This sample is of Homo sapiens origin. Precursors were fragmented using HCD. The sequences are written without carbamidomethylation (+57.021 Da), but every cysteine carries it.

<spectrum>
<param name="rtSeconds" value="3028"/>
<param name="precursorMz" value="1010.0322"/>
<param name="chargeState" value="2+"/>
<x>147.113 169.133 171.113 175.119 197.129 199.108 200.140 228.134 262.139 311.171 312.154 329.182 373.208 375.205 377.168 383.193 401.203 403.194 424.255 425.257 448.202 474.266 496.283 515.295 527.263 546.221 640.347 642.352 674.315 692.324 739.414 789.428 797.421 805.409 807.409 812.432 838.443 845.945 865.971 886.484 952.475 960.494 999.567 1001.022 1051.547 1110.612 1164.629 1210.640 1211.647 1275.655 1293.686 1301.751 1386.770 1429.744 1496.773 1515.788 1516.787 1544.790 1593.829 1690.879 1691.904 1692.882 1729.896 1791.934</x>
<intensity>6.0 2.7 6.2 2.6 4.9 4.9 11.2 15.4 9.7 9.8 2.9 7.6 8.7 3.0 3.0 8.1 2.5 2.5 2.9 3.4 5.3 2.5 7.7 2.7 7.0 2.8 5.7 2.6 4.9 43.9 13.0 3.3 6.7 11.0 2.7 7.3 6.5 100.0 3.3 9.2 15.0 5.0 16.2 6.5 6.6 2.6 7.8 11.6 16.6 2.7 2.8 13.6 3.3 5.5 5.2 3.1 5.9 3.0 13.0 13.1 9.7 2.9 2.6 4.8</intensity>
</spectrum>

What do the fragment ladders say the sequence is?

The 2+ precursor ion, m/z 1010.0322, has neutral mass 2018.050 Da.

Take water plus a proton (19.018) as the start and read the y series from the C-terminus:
y1 147.113: +128.095 = K
y2 262.139: +115.026 = D
y3 377.168: +115.029 = D
y4 448.202: +71.034 = A
y6 692.324: +244.122 = a mass that would fit F + P, or L/I + M
y7 805.409: +113.085 = L/I
y8 952.475: +147.066 = F
y9 1051.547: +99.072 = V
y10 1164.629: +113.082 = L/I
y? 1496.773: +332.144 = unidentified residues
y? 1593.829: +97.056 = P
y? 1690.879: +97.050 = P
y? 1791.934: +101.055 = T
From the last y ion to the intact peptide (MH+): 227.12 = a mass that would fit A + R, or L/I + N, or Q + V

The b series is read from the N-terminus and starts from a proton (1.007):
b2 228.134: +227.127 = a mass that would fit A + R, or L/I + N, or Q + V
b3 329.182: +101.048 = T

These singly charged ions give only part of the sequence: [227.127 Da]TPP[332.144 Da]LVFL[244.122 Da]ADDK. Any L could be I.

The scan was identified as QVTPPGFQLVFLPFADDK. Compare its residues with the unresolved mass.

227.127 = QV (calculated 227.127)
332.144 = GFQ (calculated 332.148)
244.122 = PF (calculated 244.121)
Total: 2018.051 Da calculated, 2018.050 Da from the precursor.

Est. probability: 0.95
Ions assigned: [(845.945, "y15 2+"), (692.324, "y6"), (228.134, "b2"), (952.475, "y8"), (1690.879, "y15"), (1593.829, "y14"), (200.140, "a2"), (805.409, "y7"), (311.171, "b3-H2O"), (262.139, "y2"), (1164.629, "y10"), (329.182, "b3"), (527.263, "int. PPGFQ"), (797.421, "y14 2+"), (1051.547, "y9"), (1001.022, "precursor-H2O 2+"), (171.113, "int. TP-CO"), (147.113, "y1"), (640.347, "int. PPGFQL"), (448.202, "y4"), (1496.773, "y13"), (199.108, "int. TP"), (674.315, "y6-H2O"), (1791.934, "y16"), (377.168, "y3"), (312.154, "b3-NH3"), (546.221, "int. PFADD"), (1275.655, "y11-NH3")]